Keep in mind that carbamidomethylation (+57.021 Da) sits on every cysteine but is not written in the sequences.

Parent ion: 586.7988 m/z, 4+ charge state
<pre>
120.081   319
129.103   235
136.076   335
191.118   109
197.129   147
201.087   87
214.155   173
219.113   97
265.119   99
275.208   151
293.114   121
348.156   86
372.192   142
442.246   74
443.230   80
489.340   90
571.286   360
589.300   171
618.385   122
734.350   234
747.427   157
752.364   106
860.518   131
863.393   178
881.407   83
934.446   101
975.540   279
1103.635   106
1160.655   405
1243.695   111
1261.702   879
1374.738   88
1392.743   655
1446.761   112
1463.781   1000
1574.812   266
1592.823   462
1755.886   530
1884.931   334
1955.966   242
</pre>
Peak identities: 1463.781 y13+ | 1261.702 y11+ | 1392.743 y12+ | 1755.886 y15+ | 1592.823 y14+ | 1160.655 y10+ | 571.286 b5-H2O+ | 136.076 Imm-Y | 1884.931 y16+ | 120.081 Imm-F | 975.540 y8+ | 1574.812 y14-H2O+ | 1955.966 y17+ | 129.103 y1-H2O+ | 734.350 b6-H2O+ | 863.393 b7-H2O+ | 214.155 a2+ | 589.300 b5+ | 747.427 y6+ | 275.208 y2+ | 372.192 b3-NH3+ | 860.518 y7+ | 618.385 y5+ | 293.114 internal-EY | 1446.761 y13-NH3+ | 1243.695 y11-H2O+ | 191.118 internal-FA-CO | 752.364 b6+ | 1103.635 y9+ | 265.119 internal-EY-CO | 219.113 internal-FA | 489.340 y4+ | 1374.738 y12-H2O+ | 201.087 internal-AE | 348.156 internal-FAE | 881.407 b7+ | 443.230 b4-NH3+ | 442.246 b4-H2O+
Call: QIFAEYEAMTGKDIEETIKK
Certainty: firm
Modifications: none; Chemical formula: C104H166N24O35S; Theoretical neutral mass: 2343.1668 Da; Error: -0.3 ppm; Share of listed intensity explained: 97%; Bonds covered: 15 of 19; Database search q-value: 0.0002; Precursor neutral mass: 2343.166 Da; Stretches of unproven order: Q1-F3, T17-I18

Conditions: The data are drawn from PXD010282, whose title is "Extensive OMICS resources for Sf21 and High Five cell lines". Species in the dataset: Spodoptera frugiperda and Trichoplusia ni. Recorded for this sample: strain: High Five; material: cells; extract: tryptic peptides, high pH reversed-phase prefractionated; method: MaxQuant Andromeda peak list, HCD FTMS. Proteins were subjected to digestion with trypsin. Multiply charged fragments may be listed at their singly charged m/z, since the data were charge-deconvoluted.